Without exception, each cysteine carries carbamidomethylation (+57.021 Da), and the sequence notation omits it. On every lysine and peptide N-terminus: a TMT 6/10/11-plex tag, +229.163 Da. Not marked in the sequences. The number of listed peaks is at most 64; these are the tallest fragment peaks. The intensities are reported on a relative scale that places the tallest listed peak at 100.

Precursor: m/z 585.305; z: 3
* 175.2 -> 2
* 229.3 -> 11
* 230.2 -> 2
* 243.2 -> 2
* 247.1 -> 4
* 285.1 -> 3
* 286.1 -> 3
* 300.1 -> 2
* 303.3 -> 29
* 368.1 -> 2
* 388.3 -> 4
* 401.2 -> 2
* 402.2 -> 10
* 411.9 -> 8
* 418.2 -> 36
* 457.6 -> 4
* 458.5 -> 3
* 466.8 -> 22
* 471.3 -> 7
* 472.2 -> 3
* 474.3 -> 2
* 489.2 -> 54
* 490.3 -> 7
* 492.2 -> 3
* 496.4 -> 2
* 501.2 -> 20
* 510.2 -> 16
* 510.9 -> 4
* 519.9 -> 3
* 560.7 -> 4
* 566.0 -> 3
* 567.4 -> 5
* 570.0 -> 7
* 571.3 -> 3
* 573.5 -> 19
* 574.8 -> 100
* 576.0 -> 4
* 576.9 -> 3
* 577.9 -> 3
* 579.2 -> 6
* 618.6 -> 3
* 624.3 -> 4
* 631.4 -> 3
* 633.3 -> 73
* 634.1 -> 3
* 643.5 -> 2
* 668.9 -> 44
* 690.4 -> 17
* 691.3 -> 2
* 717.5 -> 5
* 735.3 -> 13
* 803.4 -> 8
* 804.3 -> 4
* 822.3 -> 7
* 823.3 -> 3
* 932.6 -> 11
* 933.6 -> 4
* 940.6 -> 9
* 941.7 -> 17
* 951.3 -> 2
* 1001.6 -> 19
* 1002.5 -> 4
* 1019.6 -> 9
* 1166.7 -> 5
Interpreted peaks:
175.2 y1
303.3 y2
418.2 y3
489.2 y4
735.3 y6
822.3 y7
411.9 y7++
474.3 b2
690.4 b4
803.4 b5
402.2 b5++
932.6 b6
466.8 b6++
1019.6 b7
510.2 b7++
1166.7 b8
633.3 b9++
668.9 b10++
401.2 y3-NH3
471.3 y4-H2O
571.3 y5-NH3
1001.6 b7-H2O
501.2 b7-H2O++
574.8 b8-H2O++
490.3 y4 13C
691.3 b4 13C
804.3 b5 13C
823.3 y7 13C
933.6 b6 13C
1002.5 b7-H2O 13C
Best hit: LMTDIESFVADQR 0.99
PTMs: only the fixed ones
Chemical formula: C73[13C]4H125N18[15N]O25S
Share of listed intensity explained: 77%
Cleavages seen: 10 of 12
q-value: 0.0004
Protein: Pre-mRNA-splicing factor CWC26 (PAPYR_2436, A0ABQ8UUZ6)
Observed mass: 1752.893 Da

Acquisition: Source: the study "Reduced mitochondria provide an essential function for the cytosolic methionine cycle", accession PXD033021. The specimen is from Paratrimastix pyriformis. Conditions of this sample: material: cells; tmt channels: differential centrifugation subcellular fractions (LOPIT). The proteins were cleaved with trypsin. Note that the data were acquired on Orbitrap Fusion with CID fragmentation. Fragment tolerance: 0.5 m/z.